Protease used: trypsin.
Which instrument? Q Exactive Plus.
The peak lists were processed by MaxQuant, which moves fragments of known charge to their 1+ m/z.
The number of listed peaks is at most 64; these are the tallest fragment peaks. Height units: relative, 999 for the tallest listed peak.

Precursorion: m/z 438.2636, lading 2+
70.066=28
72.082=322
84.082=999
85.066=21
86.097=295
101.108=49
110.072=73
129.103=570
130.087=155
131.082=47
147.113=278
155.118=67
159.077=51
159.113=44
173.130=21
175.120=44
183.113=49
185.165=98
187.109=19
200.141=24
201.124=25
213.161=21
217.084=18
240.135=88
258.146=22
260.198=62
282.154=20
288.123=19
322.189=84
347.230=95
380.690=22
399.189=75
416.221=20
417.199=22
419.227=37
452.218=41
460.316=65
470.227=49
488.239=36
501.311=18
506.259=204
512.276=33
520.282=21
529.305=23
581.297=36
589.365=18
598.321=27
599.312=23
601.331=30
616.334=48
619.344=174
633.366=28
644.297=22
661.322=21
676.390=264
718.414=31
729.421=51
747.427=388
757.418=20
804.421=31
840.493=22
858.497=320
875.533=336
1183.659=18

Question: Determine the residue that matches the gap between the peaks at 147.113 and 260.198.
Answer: The gap is 113.085, which matches leucine or isoleucine (L/I), residue mass 113.084.

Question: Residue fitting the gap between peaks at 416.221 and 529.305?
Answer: The distance between the peaks is 113.084, which fits the residue mass of leucine or isoleucine (L/I), 113.084.

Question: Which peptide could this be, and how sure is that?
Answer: KASEISIK - 0.90 or KASELSIK - 0.05
Leucine and isoleucine cannot be told apart here.

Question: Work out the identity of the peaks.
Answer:
m/z 84.08: imm. K-NH3
m/z 86.10: imm. L/I
m/z 101.11: a1
m/z 129.10: y1-H2O
m/z 130.09: y1-NH3
m/z 147.11: y1
m/z 183.11: b2-NH3
m/z 200.14: b2
m/z 260.20: y2
m/z 288.12: int(ASE)
m/z 347.23: y3
m/z 399.19: b4-NH3
m/z 416.22: b4
m/z 417.20: int(SEIS)
m/z 460.32: y4
m/z 512.28: b5-NH3
m/z 529.31: b5
m/z 589.37: y5
m/z 598.32: b6-H2O
m/z 599.31: b6-NH3
m/z 616.33: b6
m/z 676.39: y6
m/z 729.42: b7
m/z 747.43: y7

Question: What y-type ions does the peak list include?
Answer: y1, y2, y3, y4, y5, y6 and y7.

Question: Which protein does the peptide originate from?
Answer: Deoxyribose-phosphate aldolase (deoC, A0A6S5K3D7), residues 194 to 201 (not unique: other genes encoding it, 2).

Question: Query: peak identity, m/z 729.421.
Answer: m/z: 729.421 | Ion: b7 | Description: the first 7 residues (KASEISI), charge 1+

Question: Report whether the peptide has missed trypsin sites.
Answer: Missed cleavage count: 1; located after K1.